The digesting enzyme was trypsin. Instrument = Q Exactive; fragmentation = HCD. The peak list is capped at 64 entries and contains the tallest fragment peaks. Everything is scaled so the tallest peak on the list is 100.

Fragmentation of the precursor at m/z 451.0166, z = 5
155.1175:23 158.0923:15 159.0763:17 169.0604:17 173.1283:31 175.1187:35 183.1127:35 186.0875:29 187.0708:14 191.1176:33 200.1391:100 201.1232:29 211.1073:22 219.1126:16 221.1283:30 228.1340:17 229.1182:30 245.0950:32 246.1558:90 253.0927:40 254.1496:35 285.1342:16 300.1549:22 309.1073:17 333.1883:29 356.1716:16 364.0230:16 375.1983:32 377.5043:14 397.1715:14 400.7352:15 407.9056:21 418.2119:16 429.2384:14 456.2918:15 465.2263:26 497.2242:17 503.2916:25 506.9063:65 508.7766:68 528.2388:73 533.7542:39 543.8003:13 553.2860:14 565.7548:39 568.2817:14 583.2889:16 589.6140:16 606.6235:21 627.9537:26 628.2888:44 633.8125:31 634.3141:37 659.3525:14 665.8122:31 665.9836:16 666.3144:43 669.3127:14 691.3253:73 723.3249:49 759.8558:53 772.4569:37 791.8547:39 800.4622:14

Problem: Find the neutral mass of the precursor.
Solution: 2250.047 Da, from (m/z − 1.00728) × 5.

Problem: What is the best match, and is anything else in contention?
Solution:
* AANLDAIHDTVHEM[Oxidation]ARDEAR, 0.99

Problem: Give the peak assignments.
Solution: 158.0923: y1-NH3, 175.1187: y1, 246.1558: y2, 300.1549: internal-LDA, 375.1983: y3, 377.5043: y9³⁺, 465.2263: y8-CH4SO²⁺, 497.2242: y8²⁺, 528.2388: y13³⁺, 533.7542: y9-CH4SO²⁺, 565.7548: y9²⁺, 589.6140: y15³⁺, 627.9537: y16³⁺, 628.2888: y16³⁺+i, 633.8125: y11-CH4SO²⁺, 634.3141: y11-CH4SO²⁺+i, 665.8122: y11²⁺, 666.3144: y11²⁺+i, 691.3253: y12-CH4SO²⁺, 723.3249: y12²⁺, 759.8558: y13-CH4SO²⁺, 791.8547: y13²⁺

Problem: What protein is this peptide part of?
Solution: Reverse rubrerythrin-1 (rbr3A, C7GAM0), residues 147 to 166.

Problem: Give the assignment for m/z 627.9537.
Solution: The peak at m/z 627.9537 belongs to y16³⁺, i.e. the last 16 residues (DAIHDTVHEMARDEAR), charge 3+.

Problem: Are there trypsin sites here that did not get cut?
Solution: 1 missed, following R16.

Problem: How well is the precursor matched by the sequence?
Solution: The calculated m/z is 451.0162, so the error is +0.8 ppm.